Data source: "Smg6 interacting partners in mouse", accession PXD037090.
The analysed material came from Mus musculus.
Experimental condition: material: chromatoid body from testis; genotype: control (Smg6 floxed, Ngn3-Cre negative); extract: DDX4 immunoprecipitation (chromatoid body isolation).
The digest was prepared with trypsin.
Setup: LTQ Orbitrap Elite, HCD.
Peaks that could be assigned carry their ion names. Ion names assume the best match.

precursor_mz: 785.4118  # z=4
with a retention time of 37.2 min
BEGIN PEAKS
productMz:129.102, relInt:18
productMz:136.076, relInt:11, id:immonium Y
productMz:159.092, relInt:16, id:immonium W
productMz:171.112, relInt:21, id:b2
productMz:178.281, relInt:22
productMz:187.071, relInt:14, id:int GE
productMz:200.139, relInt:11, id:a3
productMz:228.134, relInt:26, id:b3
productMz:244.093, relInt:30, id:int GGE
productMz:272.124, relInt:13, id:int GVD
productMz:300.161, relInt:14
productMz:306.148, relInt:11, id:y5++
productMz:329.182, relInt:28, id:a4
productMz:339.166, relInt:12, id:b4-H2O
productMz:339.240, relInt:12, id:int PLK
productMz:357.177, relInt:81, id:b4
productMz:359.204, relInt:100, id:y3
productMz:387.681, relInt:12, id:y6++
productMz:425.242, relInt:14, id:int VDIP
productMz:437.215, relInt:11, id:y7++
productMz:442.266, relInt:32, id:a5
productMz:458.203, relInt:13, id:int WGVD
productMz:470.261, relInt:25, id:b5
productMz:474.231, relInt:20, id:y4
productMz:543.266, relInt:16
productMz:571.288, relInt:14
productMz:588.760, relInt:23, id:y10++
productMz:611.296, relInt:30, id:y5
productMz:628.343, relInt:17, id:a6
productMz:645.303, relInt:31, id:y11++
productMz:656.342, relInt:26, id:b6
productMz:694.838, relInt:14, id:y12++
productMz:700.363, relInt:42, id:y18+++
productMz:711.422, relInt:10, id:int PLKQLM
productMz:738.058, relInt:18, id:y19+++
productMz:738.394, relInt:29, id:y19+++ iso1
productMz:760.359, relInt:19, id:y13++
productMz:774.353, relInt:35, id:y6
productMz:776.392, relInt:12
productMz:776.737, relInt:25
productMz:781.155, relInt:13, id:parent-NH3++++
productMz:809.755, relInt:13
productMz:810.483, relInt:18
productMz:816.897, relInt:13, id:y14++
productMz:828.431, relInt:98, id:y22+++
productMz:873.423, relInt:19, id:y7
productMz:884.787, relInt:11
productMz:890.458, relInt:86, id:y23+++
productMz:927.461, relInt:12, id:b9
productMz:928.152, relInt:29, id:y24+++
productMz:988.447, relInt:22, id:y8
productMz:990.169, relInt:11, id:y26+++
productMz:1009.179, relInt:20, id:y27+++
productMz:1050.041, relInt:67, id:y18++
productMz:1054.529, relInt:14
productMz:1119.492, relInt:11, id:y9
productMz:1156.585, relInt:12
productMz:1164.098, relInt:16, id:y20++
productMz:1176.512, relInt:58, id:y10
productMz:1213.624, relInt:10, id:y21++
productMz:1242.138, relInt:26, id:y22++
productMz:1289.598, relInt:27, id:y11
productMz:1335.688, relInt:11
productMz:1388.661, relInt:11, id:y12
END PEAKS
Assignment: LGGELWGVDIPLKQLMVIGMDVYHDPSR
How sure: 99%
Other contenders: none in contention
PTMs: none
Molecular formula: C142H224N36O40S2
Precursor mass error: +4.4 ppm
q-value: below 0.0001
Protein match: Piwi-like protein 2 (Piwil2, Q8CDG1)
Location: 723-750
Observed mass: 3137.618 Da
Residues the ladder does not order: P11-Q14, P26-R28